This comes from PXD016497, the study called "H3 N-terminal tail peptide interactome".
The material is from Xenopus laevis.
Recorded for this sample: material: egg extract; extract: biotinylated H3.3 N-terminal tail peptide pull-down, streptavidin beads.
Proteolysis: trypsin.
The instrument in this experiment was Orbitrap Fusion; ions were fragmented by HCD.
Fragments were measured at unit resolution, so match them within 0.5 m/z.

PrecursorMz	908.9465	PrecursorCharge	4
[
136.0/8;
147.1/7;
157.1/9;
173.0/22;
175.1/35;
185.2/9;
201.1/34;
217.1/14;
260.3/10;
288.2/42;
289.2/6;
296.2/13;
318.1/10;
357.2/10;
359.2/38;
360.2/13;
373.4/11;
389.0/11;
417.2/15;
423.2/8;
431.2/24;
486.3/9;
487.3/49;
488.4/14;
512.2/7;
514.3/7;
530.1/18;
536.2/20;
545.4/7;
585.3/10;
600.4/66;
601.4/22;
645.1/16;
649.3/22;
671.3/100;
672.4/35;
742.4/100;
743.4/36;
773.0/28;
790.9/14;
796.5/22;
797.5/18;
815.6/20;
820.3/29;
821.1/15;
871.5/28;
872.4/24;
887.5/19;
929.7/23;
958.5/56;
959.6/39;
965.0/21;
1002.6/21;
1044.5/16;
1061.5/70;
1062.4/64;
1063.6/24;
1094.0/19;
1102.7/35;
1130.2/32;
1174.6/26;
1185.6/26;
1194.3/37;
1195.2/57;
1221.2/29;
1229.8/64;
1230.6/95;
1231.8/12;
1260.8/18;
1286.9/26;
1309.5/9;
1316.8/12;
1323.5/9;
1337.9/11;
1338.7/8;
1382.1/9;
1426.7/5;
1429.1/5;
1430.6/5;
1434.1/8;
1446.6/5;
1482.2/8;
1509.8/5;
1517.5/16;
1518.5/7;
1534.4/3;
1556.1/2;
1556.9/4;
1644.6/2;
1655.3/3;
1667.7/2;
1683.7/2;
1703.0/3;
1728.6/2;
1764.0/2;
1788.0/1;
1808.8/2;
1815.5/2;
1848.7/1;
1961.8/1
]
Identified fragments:
175.1  y1
288.2  y2
359.2  y3
487.3  y4
600.4  y5
671.3  y6
742.4  y7
871.5  y8
958.5  y9
1061.5  y10
1174.6  y11
1316.8  y13
1102.7  y22++
1309.5  y26++
201.1  b2
431.2  b4
530.1  b5
887.5  b8
1185.6  b11
1194.3  b23++
796.5  b23+++
1229.8  b24++
820.3  b24+++
1337.9  b26++
157.1  y1-H2O
512.2  b5-H2O
173.0  a2
1044.5  b20++ or y10-NH3
360.2  y3 isotope
488.4  y4 isotope
601.4  y5 isotope
672.4  y6 isotope
743.4  y7 isotope
959.6  y9 isotope
Call: LSDDVDLEQVANETHGHVGADLAALCSEAALQAIR picked at isotope +1 (confidence 0.90)
PTMs: none
Formula: C152H247N45O56S
Precursor neutral mass: 3631.757 Da (M+1 peak)
Residues whose order the peaks leave open: L1-S2, D6-E8, V10-A11, N12-E13, T14-L22